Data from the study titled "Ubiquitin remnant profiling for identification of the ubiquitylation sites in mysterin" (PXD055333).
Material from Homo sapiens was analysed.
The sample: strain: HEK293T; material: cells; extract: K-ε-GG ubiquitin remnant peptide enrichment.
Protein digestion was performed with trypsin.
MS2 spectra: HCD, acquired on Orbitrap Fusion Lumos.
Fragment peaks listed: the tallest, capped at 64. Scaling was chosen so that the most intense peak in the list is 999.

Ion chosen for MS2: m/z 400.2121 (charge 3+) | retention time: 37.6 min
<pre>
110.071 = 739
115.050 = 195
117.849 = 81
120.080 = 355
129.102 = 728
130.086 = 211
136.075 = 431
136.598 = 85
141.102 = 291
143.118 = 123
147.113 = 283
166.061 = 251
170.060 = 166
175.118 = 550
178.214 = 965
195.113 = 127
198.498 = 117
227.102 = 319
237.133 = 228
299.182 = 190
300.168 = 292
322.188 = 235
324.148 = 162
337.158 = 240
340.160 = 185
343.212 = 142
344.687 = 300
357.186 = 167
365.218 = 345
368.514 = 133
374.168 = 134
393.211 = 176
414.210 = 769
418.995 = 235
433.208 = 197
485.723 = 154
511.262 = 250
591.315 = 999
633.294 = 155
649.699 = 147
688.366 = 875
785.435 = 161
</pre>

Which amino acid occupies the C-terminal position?
Lysine, symbol K.

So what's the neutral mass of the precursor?
1197.614 Da, calculated as (m/z − 1.00728) × 3.

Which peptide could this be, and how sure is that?
GK[+114.0429]NPPPEFAK
Certainty: 0.99

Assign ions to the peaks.
147.113  y1 +K
365.218  y3 +FA
591.315  y5 +PE
688.366  y6 +P
344.687  y6²⁺
393.211  y7²⁺ +P
300.168  b2 +GK[+114.0429]
414.210  b3 +N
511.262  b4 +P
129.102  y1-H2O
130.086  y1-NH3
120.080  immonium F

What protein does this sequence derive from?
Importin subunit alpha-7 (KPNA6, O60684), residues 240 to 249.

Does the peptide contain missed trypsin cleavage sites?
Zero missed sites.